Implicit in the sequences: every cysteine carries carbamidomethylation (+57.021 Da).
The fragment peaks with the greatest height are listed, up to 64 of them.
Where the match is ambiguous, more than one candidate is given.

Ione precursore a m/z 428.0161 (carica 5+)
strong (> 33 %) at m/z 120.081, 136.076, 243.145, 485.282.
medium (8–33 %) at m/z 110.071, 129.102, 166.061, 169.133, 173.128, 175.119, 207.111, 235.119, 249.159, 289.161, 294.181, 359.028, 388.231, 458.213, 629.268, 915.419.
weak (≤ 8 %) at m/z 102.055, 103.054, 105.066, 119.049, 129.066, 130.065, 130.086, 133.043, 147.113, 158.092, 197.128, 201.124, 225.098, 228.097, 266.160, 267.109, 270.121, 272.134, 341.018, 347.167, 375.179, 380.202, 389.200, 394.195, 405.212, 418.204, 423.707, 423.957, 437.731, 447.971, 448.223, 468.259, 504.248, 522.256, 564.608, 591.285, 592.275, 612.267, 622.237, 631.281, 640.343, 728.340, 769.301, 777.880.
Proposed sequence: AYIPHSLSSHKPEEHEFK
P(correct): 90%
Matched intensity: 53%
Neutral mass: 2135.044 Da
Order not shown by the fragments: A1-P4, S6-S9, P12-E16
Matched peaks: 120.081 immonium F, 136.076 immonium Y, 110.071 immonium H, 129.102 y1-H2O, 235.119 PH internal, 207.111 a2, 915.419 y7, 173.128 SL-CO internal, 458.213 y7 2+, 294.181 y2, 147.113 y1, 130.086 y1-NH3, 225.098 HS internal, 201.124 SL internal, 272.134 y4-NH3 2+, 777.880 y13 2+, 564.608 y14 3+, 266.160 HK internal, 267.109 EH internal, 522.256 y8 2+, 102.055 immonium E, 405.212 y3-H2O, 394.195 y9 3+

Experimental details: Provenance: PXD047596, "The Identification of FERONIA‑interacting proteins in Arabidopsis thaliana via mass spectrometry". Sample origin: Arabidopsis thaliana. The study aims to identify proteins that interact with the receptor-like kinase FERONIA in Arabidopsis thaliana. Proteins were immunoprecipitated from FER-GFP transgenic plants and compared with a GFP control pull-down by mass spectrometry. Immunoprecipitated proteins on beads denatured in GdmCl, filter-aided trypsin digestion, C18 StageTip desalting; nanoLC C18 90 min gradient, Orbitrap data-dependent top-20 HCD MS/MS. Digestion enzyme: trypsin. Fragmentation: HCD; instrument: Q Exactive HF-X.